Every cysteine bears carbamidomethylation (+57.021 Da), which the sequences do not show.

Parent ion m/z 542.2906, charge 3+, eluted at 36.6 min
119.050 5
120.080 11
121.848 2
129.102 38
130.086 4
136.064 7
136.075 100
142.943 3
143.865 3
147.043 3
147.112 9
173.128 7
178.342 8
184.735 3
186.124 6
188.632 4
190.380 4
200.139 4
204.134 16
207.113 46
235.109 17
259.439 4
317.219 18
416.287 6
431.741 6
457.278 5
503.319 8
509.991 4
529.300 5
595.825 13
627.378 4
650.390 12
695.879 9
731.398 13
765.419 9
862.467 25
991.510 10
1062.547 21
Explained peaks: y1 = 147.112; y2 = 204.134; y3 = 317.219; y4 = 416.287; y5 = 503.319; y6 = 650.390; y7 = 765.419; y8 = 862.467; y8 2+ = 431.741; y9 = 991.510; y10 = 1062.547; y11 2+ = 595.825; y13 2+ = 695.879; y14 2+ = 731.398; b2 = 235.109; y1-H2O = 129.102; y1-NH3 = 130.086; y2-H2O = 186.124; a2 = 207.113; internal KA = 200.139; imm. F = 120.080; imm. Y = 136.075
Match: YASLKAEPDFSVLGK
Confidence: 99%
Alternatives: none close
Mods: none; Calculated mass: 1623.8508 Da; Matched intensity: 85%; Backbone bonds with an ion: 13 of 14; Order taken from the database: S3-L4

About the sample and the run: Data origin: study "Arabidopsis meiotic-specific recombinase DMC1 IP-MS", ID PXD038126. The biological material was derived from Arabidopsis thaliana. Digestion protease: trypsin. Setup: Orbitrap Fusion Lumos, HCD.